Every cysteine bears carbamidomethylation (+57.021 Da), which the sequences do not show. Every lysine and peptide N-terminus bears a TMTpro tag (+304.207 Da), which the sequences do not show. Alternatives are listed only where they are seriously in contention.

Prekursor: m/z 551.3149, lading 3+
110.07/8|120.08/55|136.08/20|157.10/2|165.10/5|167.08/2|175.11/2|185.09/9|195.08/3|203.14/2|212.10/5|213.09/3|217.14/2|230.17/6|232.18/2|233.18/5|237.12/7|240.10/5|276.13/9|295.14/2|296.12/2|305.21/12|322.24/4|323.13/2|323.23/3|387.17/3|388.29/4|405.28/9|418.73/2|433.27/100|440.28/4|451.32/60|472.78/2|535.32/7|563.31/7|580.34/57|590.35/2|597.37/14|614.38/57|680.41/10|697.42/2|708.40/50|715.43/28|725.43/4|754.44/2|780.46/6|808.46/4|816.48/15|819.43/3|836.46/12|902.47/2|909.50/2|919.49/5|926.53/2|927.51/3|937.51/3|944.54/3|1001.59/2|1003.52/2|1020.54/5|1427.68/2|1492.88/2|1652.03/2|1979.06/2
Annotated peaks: y1 at 451.32, y2 at 614.38, y3 at 715.43, y4 at 816.48, y5 at 944.54, b1 at 433.27, b2 at 580.34, b3 at 708.40, b4 at 836.46, b5 at 937.51, y3-H2O at 697.42, y5-H2O at 926.53, y5-NH3 at 927.51, b2-NH3 at 563.31, b4-NH3 at 819.43, b5-H2O at 919.49, b6-H2O at 1020.54, a1 at 405.28, a3 at 680.41, a4 at 808.46, internal-FQ at 276.13, imm(F) at 120.08, imm(Y) at 136.08, tag ion at 305.21
What it could be:
- QFQQTTYK [confident, 99%]
Bonds covered: 7 of 7
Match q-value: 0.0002
Protein: Ras-specific guanine nucleotide-releasing factor 1 (Rasgrf1, P28818)
Neutral mass: 1650.923 Da
Order not shown by the fragments: none

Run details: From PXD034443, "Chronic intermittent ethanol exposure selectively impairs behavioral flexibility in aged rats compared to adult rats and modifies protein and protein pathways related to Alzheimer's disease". The biological material was derived from Rattus norvegicus. Sample details: material: hippocampus; time: aged (70 weeks old at start); tmt mix: ethanol gavage and water gavage rats; fraction: 9. Protein cleavage by trypsin. Acquired on Q Exactive HF.